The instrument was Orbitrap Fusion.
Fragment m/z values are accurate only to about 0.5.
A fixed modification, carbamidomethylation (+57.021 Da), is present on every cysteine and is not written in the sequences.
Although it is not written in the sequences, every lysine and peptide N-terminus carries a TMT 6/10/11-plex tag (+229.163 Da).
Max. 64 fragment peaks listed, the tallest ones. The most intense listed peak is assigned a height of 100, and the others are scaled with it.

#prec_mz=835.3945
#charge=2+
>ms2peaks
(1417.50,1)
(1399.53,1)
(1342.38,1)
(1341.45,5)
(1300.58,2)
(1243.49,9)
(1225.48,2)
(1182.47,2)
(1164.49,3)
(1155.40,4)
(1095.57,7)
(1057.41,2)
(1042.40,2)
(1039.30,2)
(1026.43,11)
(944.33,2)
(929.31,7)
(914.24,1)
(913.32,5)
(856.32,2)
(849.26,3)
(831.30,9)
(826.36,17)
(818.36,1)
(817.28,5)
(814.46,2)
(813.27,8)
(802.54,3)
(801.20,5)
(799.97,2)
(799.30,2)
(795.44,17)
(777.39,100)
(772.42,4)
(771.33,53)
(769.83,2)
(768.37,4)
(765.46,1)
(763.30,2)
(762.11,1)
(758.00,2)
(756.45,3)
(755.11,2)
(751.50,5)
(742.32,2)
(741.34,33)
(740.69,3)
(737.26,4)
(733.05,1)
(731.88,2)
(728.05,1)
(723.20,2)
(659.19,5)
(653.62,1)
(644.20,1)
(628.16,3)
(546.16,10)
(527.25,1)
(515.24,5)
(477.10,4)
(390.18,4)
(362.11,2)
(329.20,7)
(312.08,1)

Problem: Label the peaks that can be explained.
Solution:
y3 329.20
y5 515.24
y6 628.16
y7 741.34
y8 856.32
y9 913.32
y10 1026.43
b1 390.18
b2 477.10
b6 929.31
b7 1042.40
b8 1155.40
b10 1341.45
y11-98 1095.57
y12-98 1182.47
b3-98 546.16
b4-98 659.19
b6-98 831.30
b7-98 944.33
b8-98 1057.41
b10-98 1243.49
b11-98 1300.58
a1 362.11
prec-18^2 826.36
y7+i 742.32
y9+i 914.24
b10+i 1342.38

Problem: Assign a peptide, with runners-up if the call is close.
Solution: CSS(+79.97)LGDLLGEGPR (prob. 95%)

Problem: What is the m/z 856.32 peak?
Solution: The signal at m/z 856.32 corresponds to y8, namely the last 8 residues (DLLGEGPR), charge 1+.